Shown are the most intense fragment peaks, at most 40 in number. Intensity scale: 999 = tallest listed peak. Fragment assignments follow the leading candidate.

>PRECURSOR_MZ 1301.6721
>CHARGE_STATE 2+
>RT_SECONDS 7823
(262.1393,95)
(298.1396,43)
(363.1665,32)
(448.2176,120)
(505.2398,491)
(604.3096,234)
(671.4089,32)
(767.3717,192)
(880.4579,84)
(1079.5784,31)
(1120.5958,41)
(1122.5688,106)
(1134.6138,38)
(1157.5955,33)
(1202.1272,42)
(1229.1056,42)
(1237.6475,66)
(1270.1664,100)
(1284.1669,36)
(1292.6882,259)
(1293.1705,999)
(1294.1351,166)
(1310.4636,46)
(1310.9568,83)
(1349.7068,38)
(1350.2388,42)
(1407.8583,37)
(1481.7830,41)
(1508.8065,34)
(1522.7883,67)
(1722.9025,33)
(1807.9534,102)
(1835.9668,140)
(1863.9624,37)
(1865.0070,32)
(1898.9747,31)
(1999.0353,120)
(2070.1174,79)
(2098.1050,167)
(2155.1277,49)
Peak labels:
| m/z | ion |
|---|---|
| 262.1393 | y2 |
| 448.2176 | y3 |
| 505.2398 | y4 |
| 604.3096 | y5 |
| 767.3717 | y6 |
| 880.4579 | y7 |
| 1120.5958 | y20++ |
| 1202.1272 | y21++ |
| 1237.6475 | y22++ |
| 363.1665 | b3 |
| 1122.5688 | b10 |
| 1522.7883 | b14 |
| 1722.9025 | b16 |
| 1835.9668 | b17 |
| 1999.0353 | b18 |
| 2098.1050 | b19 |
| 2155.1277 | b20 |
| 2070.1174 | a19 |
| 1293.1705 | p-NH3++ |
Shortlist:
* QAYTQFGGLRPFGVSILYVGWDK | near certain, 99%
Mods: none | Elemental formula: C124H180N30O32 | Theoretical neutral mass: 2601.3380 Da | Mass error: -3.2 ppm | Intensity explained: 71% | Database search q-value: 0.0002 | Protein match: Proteasome subunit alpha type-4 (NEMVEDRAFT_v1g148426, A7T700) | Protein positions: 15-37 | Organism: Nematostella vectensis | Order not shown by the fragments: T4-R10, P11-V14, S15-I16, D22-K23

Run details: Source organism: Nematostella vectensis. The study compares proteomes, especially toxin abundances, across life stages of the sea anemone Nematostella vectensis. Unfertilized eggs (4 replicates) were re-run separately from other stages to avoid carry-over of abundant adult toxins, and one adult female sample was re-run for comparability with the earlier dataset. The digestion used trypsin. MS instrument: Q Exactive | fragmentation: HCD.